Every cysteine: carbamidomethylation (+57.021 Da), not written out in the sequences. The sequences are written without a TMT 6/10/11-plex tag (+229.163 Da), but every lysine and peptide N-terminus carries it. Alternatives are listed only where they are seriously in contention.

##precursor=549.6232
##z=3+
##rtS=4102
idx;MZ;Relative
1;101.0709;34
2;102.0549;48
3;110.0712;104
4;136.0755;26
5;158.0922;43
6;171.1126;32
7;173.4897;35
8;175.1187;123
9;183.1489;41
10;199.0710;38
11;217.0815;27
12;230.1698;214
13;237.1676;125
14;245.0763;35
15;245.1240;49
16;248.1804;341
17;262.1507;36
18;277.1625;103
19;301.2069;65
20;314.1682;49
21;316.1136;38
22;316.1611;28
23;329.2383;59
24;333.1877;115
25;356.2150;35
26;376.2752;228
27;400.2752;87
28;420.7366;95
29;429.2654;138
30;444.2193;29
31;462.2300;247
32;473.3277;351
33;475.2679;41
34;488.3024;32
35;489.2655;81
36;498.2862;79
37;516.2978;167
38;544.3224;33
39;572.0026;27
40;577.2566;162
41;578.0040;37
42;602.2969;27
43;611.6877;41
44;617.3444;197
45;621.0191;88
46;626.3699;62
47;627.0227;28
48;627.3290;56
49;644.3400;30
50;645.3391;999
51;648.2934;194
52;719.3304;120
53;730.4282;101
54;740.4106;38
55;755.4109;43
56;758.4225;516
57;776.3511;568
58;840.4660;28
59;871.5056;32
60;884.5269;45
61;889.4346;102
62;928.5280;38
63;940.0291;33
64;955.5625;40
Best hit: AQSELLGAADEASR (firm, 99%)
Calculated monoisotopic mass: 1645.8474 Da | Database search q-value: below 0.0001
Labelled peaks: 101.07 Imm-Q, 102.05 Imm-E, 158.09 y1-NH3, 171.11 int LG, 175.12 y1, 199.07 int SE-H2O, 217.08 int SE, 230.17 whole tag, 245.08 int DE, 245.12 y2-NH3, 262.15 y2, 301.21 b1, 316.11 int ADE, 316.16 y3-NH3, 333.19 y3, 356.22 int ELL, 429.27 b2, 444.22 y4-H2O, 462.23 y4, 488.30 a3, 498.29 b3-H2O, 516.30 b3, 577.26 y5, 617.34 a4, 627.33 b4-H2O, 645.34 b4, 648.29 y6, 719.33 y7, 730.43 a5, 740.41 b5-H2O, 758.42 b5, 776.35 y8, 871.51 b6, 889.43 y9, 928.53 b7

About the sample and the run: organism=Sus scrofa domesticus. Recorded for this sample: strain: Large White; material: myocardial tissue. The protease used was trypsin. The instrument in this experiment was Orbitrap Fusion; ions were fragmented by HCD.